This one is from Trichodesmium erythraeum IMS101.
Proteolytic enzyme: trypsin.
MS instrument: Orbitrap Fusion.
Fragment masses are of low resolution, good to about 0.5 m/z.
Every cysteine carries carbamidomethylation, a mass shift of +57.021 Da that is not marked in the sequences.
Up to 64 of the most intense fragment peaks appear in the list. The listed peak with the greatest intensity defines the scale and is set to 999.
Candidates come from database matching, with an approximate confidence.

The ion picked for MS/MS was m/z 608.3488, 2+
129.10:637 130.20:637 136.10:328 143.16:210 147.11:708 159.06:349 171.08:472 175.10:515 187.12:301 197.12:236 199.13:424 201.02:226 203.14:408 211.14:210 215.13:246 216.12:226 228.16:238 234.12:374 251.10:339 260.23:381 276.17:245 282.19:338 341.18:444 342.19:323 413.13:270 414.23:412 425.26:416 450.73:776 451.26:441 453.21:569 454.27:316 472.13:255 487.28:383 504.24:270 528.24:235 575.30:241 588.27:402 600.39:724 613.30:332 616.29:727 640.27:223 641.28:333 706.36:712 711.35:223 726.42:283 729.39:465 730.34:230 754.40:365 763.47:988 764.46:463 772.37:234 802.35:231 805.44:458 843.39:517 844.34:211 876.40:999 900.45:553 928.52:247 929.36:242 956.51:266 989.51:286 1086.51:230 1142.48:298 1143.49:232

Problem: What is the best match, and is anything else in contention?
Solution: MALHYIGGILK
Reliability: 99%

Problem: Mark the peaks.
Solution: y1-18 = 129.10, immonium Y = 136.10, y1 = 147.11, a2 = 175.10, b2 = 203.14, y2 = 260.23, a4 = 425.26, y8(2+) = 450.73, b4 = 453.21, y5 = 487.28, y6 = 600.39, b5 = 616.29, b6-18 = 711.35, b6 = 729.39, b6 iso1 = 730.34, y7 = 763.47, y7 iso1 = 764.46, b8 = 843.39, b8 iso1 = 844.34, y8 = 900.45, a9 = 928.52, b9 = 956.51

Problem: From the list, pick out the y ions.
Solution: y1, y2, y5, y6, y7 and y8.